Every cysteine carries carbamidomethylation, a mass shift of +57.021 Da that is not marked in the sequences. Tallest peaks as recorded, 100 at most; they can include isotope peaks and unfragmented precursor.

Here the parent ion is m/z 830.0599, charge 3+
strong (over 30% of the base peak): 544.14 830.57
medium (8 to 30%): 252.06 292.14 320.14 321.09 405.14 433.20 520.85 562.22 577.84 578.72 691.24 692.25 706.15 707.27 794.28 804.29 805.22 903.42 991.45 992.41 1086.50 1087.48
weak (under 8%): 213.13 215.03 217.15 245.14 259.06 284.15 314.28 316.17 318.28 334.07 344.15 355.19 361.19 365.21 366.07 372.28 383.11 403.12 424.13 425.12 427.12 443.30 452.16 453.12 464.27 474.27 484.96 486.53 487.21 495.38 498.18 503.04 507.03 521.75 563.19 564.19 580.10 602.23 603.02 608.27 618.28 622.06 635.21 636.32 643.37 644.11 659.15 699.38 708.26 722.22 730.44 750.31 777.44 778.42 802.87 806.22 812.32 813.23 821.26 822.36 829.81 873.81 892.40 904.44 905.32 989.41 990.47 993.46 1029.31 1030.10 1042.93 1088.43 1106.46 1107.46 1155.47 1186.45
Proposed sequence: [Gln->pyro-Glu]-QAHLEELVHNMPDGLDTMIGER 0.99
Mods: cyclisation to pyroglutamate on the N-terminus; Calculated mass: 2487.1522 Da; Backbone bonds with an ion: 14 of 21; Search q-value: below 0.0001; Protein: Uncharacterized ABC transporter ATP-binding protein YwjA (ywjA, P45861); Position in protein: 445-466; Organism: Bacillus subtilis; Neutral mass: 2487.158 Da; Order not shown by the fragments: Q1-H3, L7-V8, G14-L15, T17-M18, G20-R22
Fragment ions:
ion	m/z
y3	361.19
y4	474.27
y7	821.26
y9	991.45
y10	1106.46
y11++	602.23
b3	320.14
b4	433.20
b4++	217.15
b5	562.22
b6	691.24
b8	903.42
b8++	452.16
b9++	520.85
b10++	577.84
b11++	643.37
b16++	892.40
y3-NH3	344.15
b5-H2O	544.14
a3	292.14
a4	405.14
b7 or y7-NH3	804.29
b6 isotope	692.25
b8 isotope	904.44
y10 isotope	1107.46

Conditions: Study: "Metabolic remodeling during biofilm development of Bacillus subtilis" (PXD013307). The analysed material came from Bacillus subtilis subsp. subtilis NCIB 3610 = ATCC 6051 = DSM 10. Time-resolved study of metabolic remodeling during pellicle biofilm development in Bacillus subtilis, combining metabolomics, transcriptomics and proteomics. Biofilm cells were sampled at time points from 8 to 32 hours of growth; these runs are proteomic analyses of late biofilm time points. Cell pellets lysed in 6 M guanidine HCl with heating, methanol precipitation, reduction/alkylation (TCEP/CAA) in urea, overnight trypsin digestion, Strata-X desalting; peptides analysed by nanoLC-MS/MS on Orbitrap instruments. The sample: strain: NCIB 3610; material: pellicle biofilm cells; time: 32 h. The peptides come from proteins digested with trypsin. The method of fragmentation was HCD. Fragments were measured at unit resolution, so match them within 0.5 m/z.